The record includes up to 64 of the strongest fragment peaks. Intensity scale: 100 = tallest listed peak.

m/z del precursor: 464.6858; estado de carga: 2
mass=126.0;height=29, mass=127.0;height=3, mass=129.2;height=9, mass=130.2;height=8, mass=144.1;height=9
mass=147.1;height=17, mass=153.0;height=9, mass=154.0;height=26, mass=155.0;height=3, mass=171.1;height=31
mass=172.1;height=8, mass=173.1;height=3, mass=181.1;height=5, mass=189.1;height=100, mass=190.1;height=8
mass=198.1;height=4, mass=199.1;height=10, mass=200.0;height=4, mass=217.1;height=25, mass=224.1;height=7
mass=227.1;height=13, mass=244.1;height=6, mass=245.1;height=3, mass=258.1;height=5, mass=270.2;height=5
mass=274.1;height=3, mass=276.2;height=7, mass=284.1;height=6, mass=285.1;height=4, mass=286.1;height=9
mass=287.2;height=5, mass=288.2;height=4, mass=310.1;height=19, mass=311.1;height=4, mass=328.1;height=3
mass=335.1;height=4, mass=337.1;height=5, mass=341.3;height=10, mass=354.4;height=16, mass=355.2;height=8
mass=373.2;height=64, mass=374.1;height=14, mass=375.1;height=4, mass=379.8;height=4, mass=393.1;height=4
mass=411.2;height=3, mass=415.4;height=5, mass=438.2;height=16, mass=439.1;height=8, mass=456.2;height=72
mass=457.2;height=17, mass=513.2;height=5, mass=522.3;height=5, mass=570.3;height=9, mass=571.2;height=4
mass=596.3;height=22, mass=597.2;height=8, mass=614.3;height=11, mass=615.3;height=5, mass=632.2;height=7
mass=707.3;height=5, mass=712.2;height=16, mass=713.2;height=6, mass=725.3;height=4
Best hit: SEGTT[+79.9663]PEK [0.90]; SEGT[+79.9663]TPEK [0.05]
The site of the modification is ambiguous.
Mods: phosphorylation on T5
Molecular formula: C34H58N9O19P
Error: -1.7 ppm
Share of listed intensity explained: 38%
Taxon: Mus musculus
Order not fixed by the main ion series: S1-E2, T4-T5
Ions assigned, taking the likeliest candidate: 147.1: y1, 276.2: y2, 373.2: y3, 712.2: y6, 217.1: b2, 274.1: b3, 129.2: y1-18, 258.1: y2-18, 614.3: y6-98, 199.1: b2-18, 189.1: a2, 374.1: y3+i, 615.3: y6-98+i, 713.2: y6+i

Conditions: Biological source: Mus musculus. The experiment used Orbitrap Fusion Lumos as its mass spectrometer. Fragment masses are of low resolution, good to about 0.5 m/z.